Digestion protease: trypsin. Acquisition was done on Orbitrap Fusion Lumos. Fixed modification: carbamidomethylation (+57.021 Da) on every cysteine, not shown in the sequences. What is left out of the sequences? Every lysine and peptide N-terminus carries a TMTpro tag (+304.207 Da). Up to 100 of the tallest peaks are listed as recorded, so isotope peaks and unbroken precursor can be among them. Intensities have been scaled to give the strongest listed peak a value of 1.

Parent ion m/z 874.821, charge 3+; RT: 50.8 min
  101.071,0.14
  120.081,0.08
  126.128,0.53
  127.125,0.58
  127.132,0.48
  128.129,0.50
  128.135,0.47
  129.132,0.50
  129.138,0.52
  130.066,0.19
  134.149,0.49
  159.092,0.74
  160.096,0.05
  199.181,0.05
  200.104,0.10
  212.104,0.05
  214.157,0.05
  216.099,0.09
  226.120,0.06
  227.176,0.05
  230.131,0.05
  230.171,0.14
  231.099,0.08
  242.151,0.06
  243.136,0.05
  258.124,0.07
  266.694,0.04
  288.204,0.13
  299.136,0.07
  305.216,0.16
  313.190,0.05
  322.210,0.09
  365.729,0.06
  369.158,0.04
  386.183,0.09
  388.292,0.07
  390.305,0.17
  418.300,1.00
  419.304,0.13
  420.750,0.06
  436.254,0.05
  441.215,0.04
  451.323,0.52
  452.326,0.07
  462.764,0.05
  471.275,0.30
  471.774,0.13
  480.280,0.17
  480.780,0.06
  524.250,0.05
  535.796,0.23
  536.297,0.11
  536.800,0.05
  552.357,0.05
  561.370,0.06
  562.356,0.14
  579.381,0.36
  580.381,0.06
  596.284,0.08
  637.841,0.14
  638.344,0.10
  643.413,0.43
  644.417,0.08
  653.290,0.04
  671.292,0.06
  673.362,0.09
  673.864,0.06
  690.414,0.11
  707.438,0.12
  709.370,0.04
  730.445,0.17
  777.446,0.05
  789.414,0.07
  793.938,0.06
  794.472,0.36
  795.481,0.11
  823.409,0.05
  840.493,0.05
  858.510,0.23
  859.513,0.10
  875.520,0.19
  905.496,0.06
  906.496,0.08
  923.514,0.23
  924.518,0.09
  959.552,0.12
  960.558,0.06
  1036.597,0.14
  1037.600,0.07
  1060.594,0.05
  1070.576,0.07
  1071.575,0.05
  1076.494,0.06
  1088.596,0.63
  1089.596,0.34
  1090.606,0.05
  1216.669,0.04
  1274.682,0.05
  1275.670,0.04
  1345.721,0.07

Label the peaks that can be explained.
451.323 -> y1, 579.381 -> y2, 707.438 -> y3, 794.472 -> y4, 923.514 -> y5, 1036.597 -> y6, 418.300 -> b1, 643.413 -> b3, 730.445 -> b4, 858.510 -> b5, 959.552 -> b6, 1088.596 -> b7, 1274.682 -> b8, 1345.721 -> b9, 561.370 -> y2-H2O, 562.356 -> y2-NH3, 690.414 -> y3-NH3, 777.446 -> y4-NH3, 906.496 -> y5-NH3, 840.493 -> b5-H2O, 1070.576 -> b7-H2O, 390.305 -> a1, 1060.594 -> a7, 199.181 -> LL-CO internal, 200.104 -> AQ internal, 214.157 -> QL-CO internal, 216.099 -> QS internal, 226.120 -> PQ internal, 227.176 -> LL internal, 230.131 -> WA-CO internal, 231.099 -> TE internal, 242.151 -> QL internal, 243.136 -> LE internal, 258.124 -> WA internal, 313.190 -> AQL internal, 386.183 -> WAQ internal, 441.215 -> PQSQ internal, 101.071 -> imm. Q, 159.092 -> imm. W, 305.216 -> intact tag, 126.128 -> reporter ion, 127.125 -> reporter ion, 127.132 -> reporter ion, 128.129 -> reporter ion, 128.135 -> reporter ion, 129.132 -> reporter ion, 129.138 -> reporter ion, 134.149 -> reporter ion, 160.096 -> imm. W 13C, 419.304 -> b1 13C, 452.326 -> y1 13C, 580.381 -> y2 13C, 644.417 -> b3 13C, 795.481 -> y4 13C, 859.513 -> b5 13C, 924.518 -> y5 13C, 960.558 -> b6 13C, 1037.600 -> y6 13C, 1071.575 -> b7-H2O 13C, 1089.596 -> b7 13C, 1090.606 -> b7 13C2

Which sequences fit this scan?
#1 LPQSQTEWAQLLESQQK | 0.99

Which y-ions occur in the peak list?
y1, y2, y3, y4, y5 and y6.

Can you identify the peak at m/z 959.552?
That peak, m/z 959.552, is b6: the first 6 residues (LPQSQT), charge 1+.

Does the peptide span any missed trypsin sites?
Zero missed sites.